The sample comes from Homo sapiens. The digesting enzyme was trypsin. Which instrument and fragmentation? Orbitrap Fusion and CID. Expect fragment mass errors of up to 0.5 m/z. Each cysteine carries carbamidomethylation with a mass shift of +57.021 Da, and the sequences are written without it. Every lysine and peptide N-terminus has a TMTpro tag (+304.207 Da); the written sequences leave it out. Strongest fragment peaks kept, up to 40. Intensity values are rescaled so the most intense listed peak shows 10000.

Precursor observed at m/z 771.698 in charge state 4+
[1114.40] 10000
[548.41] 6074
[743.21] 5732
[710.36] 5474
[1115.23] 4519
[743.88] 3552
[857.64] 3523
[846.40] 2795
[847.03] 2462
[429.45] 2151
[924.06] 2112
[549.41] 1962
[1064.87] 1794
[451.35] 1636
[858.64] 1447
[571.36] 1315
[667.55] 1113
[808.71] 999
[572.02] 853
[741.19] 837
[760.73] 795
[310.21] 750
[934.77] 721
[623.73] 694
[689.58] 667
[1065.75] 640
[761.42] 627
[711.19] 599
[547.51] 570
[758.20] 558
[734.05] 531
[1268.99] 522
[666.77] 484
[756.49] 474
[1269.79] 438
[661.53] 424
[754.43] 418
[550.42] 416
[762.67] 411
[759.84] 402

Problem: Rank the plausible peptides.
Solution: {"FVASKPLEEEEMEVPVLPK": "99%"}

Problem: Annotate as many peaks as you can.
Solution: 451.35: y1, 548.41: y2, 661.53: y3, 760.73: y4, 857.64: y5, 429.45: y5++, 571.36: b5++, 741.19: b8++, 934.77: b11++, 1064.87: b13++, 1114.40: b14++, 1268.99: b17++, 667.55: b7-H2O++, 549.41: y2 isotope, 858.64: y5 isotope

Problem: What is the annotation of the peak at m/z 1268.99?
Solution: Assignment for m/z 1268.99: b17++, i.e. the first 17 residues (FVASKPLEEEEMEVPVL), charge 2+.

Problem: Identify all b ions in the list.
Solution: b5, b8, b11, b13, b14 and b17.

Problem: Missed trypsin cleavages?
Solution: No, none.

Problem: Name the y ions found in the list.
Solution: y1, y2, y3, y4 and y5.